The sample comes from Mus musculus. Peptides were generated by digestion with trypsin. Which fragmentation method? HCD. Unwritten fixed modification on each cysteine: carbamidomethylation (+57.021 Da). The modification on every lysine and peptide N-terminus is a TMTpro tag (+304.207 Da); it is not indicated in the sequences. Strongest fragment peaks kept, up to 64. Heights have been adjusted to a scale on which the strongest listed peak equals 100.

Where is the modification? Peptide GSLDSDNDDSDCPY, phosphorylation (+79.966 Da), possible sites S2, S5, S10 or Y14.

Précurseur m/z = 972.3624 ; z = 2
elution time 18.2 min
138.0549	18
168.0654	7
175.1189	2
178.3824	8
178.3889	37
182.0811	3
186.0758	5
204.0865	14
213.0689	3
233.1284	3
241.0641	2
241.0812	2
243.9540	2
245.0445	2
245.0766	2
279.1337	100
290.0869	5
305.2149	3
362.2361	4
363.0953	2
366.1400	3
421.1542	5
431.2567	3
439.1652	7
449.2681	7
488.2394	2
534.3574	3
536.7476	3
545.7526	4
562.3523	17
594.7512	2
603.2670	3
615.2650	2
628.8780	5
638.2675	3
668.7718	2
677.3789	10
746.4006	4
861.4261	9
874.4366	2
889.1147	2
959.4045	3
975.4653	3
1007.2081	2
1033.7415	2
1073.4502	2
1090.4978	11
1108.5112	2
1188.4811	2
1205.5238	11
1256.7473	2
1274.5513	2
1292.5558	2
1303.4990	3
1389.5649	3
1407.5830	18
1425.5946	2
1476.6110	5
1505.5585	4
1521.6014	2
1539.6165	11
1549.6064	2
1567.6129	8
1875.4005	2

With the modification on S5 there is a fit to b2 at 449.2681, b3 at 562.3523 and b4 at 677.3789; with it on S2 there is not. A modification at S5 accounts for b6 at 959.4045, b7 at 1073.4502 and b9 at 1303.4990, whereas one at S10 does not. The assignment to S5 agrees with y2 at 279.1337, y3 at 439.1652 and b11 at 1505.5585, while the assignment to Y14 does not. Localized to S5: GSLDS(+79.97)DNDDSDCPY.

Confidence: near certain, 99%
Peaks accounted for:
279.1337: y2
1407.5830: b11-H3PO4
562.3523: b3
1205.5238: b9-H3PO4
1090.4978: b8-H3PO4
677.3789: b4
861.4261: b6-H3PO4
1567.6129: b12-H3PO4
439.1652: y3
449.2681: b2
421.1542: y3-H2O
362.2361: b1
746.4006: b5-H3PO4
1505.5585: b11
959.4045: b6
182.0811: y1
534.3574: a3
975.4653: b7-H3PO4
305.2149: intact tag
431.2567: b2-H2O
1303.4990: b9
1073.4502: b7
1292.5558: b10-H3PO4
1188.4811: b8
363.0953: int SDC